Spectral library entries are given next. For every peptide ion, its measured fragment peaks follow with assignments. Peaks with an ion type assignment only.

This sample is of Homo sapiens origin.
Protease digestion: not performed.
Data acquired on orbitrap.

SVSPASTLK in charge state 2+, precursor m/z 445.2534
pic 70.066 intensité 8 = Imm-P
pic 72.081 intensité 8 = Imm-V
pic 84.081 intensité 4 = Imm-K-NH3
pic 86.097 intensité 6 = Imm-L/I
pic 129.102 intensité 7 = y1-H2O
pic 130.086 intensité 2 = y1-NH3
pic 147.113 intensité 4 = y1
pic 157.097 intensité 5 = internal SP-CO
pic 159.113 intensité 100 = a2
pic 185.092 intensité 4 = internal SP
pic 187.108 intensité 38 = b2
pic 256.129 intensité 4 = b3-H2O
pic 260.196 intensité 2 = y2
pic 274.139 intensité 7 = b3
pic 357.177 intensité 1 = internal PAST
pic 361.244 intensité 3 = y3
pic 448.276 intensité 7 = y4
pic 519.314 intensité 12 = y5
pic 616.367 intensité 60 = y6
pic 685.386 intensité 8 = y7-H2O
pic 703.398 intensité 64 = y7
Confidence in the match: almost certain

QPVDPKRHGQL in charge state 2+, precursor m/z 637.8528
pic 208.109 intensité 3 = b2-H2O
pic 422.205 intensité 9 = b4-H2O
pic 572.308 intensité 2 = b10++
pic 610.344 intensité 1 = y5
pic 835.493 intensité 100 = y7
pic 950.519 intensité 3 = y8
pic 1049.586 intensité 6 = y9
pic 1126.584 intensité 8 = b10-NH3
pic 1274.696 intensité 7 = parent
Confidence in the match: almost certain

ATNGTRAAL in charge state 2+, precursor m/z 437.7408
pic 74.061 intensité 16 = Imm-T
pic 86.097 intensité 51 = Imm-L/I
pic 87.056 intensité 23 = Imm-N
pic 132.102 intensité 46 = y1
pic 145.097 intensité 69 = a2
pic 155.082 intensité 12 = b2-H2O
pic 173.093 intensité 58 = b2
pic 203.140 intensité 9 = y2
pic 216.098 intensité 5 = internal TN
pic 269.125 intensité 5 = b3-H2O
pic 351.698 intensité 3 = y7++
pic 430.278 intensité 6 = y4
pic 531.326 intensité 12 = y5
pic 588.348 intensité 64 = y6
pic 655.317 intensité 3 = b7-NH3
pic 684.380 intensité 9 = y7-H2O
pic 685.364 intensité 13 = y7-NH3
pic 702.391 intensité 100 = y7
Confidence in the match: almost certain